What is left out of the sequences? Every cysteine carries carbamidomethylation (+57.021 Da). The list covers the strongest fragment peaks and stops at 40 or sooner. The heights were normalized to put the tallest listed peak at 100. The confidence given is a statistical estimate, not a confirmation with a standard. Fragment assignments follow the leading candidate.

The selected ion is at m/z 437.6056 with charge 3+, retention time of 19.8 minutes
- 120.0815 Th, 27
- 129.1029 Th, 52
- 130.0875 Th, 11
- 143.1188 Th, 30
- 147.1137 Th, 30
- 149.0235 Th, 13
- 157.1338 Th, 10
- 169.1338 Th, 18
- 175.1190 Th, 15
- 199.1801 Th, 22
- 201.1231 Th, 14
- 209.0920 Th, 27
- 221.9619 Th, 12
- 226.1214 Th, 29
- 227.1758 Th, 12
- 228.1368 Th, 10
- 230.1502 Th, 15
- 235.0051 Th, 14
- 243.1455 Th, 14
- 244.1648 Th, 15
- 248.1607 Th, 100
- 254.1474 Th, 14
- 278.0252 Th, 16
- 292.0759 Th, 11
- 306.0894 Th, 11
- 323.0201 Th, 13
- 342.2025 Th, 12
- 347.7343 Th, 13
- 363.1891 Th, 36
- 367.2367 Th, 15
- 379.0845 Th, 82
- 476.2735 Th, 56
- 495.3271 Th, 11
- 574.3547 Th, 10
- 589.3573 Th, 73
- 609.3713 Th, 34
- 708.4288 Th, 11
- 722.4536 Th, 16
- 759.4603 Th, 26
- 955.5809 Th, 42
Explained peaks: [(147.11, "y(1)"), (248.16, "y(2)"), (363.19, "y(3)"), (476.27, "y(4)"), (589.36, "y(5)"), (759.46, "y(7)"), (955.58, "y(9)"), (228.14, "b(2)"), (609.37, "b(6)"), (722.45, "b(7)"), (129.10, "y(1)-H2O"), (130.09, "y(1)-NH3"), (230.15, "y(2)-H2O"), (199.18, "int. IL-CO"), (227.18, "int. IL"), (243.15, "int. NK"), (342.20, "int. LLD"), (367.24, "int. PVGI")]
Putative IDs:
1. LNKPVGILLDTK (prob. 0.99)
Calculated monoisotopic mass: 1309.7969 Da
Precursor mass error: -1.5 ppm
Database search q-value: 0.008
Stretches of unproven order: L1-N2, P4-V5

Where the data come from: Enzymatic digestion was performed using trypsin. Recorded with HCD fragmentation (instrument: Q Exactive HF).